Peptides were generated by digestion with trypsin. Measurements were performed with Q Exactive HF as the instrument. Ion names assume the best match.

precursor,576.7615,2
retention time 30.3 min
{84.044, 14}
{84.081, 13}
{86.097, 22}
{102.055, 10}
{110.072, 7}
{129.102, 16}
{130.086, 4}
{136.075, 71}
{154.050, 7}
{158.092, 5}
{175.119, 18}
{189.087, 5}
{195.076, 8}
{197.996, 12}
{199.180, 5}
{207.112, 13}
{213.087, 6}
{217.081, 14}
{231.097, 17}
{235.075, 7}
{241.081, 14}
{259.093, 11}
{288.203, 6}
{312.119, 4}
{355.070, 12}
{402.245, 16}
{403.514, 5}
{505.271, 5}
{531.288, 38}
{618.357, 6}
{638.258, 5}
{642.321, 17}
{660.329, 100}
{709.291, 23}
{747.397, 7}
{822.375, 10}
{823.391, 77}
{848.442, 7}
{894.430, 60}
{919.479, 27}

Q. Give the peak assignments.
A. 175.119 = y1+ +R, 288.203 = y2+ +I, 402.245 = y3+ +N, 531.288 = y4+ +E, 660.329 = y5+ +E, 823.391 = y6+ +Y, 894.430 = y7+ +A, 259.093 = b2+ +EE, 158.092 = y1-NH3+, 642.321 = y5-H2O+, 241.081 = b2-H2O+, 312.119 = b3-H2O+, 102.055 = a1+, 231.097 = a2+, 84.044 = imm. E-H2O, 86.097 = imm. L/I, 136.075 = imm. Y

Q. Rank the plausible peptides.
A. EEAYEENIR
Estimated probability: 99%
Probably co-isolated: SM(ox)ATELSSVGR [z=2] - 235.075 = b2+, 505.271 = y5+, 618.357 = y6+, 747.397 = y7+, 848.442 = y8+, 919.479 = y9+